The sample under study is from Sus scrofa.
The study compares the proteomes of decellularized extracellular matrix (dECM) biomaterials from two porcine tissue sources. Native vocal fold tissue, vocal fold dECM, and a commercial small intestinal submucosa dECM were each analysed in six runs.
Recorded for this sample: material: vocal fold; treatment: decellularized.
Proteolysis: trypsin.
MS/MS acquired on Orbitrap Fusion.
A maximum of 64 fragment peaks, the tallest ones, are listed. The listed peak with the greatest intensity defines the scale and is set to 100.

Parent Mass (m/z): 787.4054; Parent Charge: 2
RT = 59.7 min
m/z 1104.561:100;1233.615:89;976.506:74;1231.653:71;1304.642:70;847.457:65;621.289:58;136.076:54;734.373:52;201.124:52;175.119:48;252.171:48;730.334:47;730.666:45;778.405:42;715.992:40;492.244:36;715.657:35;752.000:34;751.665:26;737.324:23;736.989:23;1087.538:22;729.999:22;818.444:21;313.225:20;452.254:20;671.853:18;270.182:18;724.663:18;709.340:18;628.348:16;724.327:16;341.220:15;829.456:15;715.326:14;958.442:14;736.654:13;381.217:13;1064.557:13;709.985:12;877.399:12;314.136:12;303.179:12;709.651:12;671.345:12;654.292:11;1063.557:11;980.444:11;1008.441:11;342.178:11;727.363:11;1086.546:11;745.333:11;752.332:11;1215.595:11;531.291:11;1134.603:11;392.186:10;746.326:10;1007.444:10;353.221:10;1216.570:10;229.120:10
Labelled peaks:
- y1, 175.119
- b2-H2O, 252.171
- b2, 270.182
- a3, 313.225
- b3, 341.220
- b4-H2O, 452.254
- y4, 492.244
- y5, 621.289
- b6, 727.363
- y6, 734.373
- precursor-H2O++, 778.405
- y7-H2O, 829.456
- y7, 847.457
- y8, 976.506
- b9-H2O, 1064.557
- y9-H2O, 1086.546
- y9-NH3, 1087.538
- y9, 1104.561
- y10-H2O, 1215.595
- y10-NH3, 1216.570
- y10, 1233.615
- y11, 1304.642
Candidate: [+27.9949]-KLAEQELIETSER
Reliability: 85%
Lower-ranked matches: something else, 15%
PTMs: formylation on the N-terminus | Chemical formula: C66H112N18O26 | Calculated monoisotopic mass: 1572.7995 Da | Mass error: -2.1 ppm | Share of listed intensity explained: 50% | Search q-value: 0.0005 | Neutral mass: 1572.796 Da | Residues the ladder does not order: K1-L2, T10-E12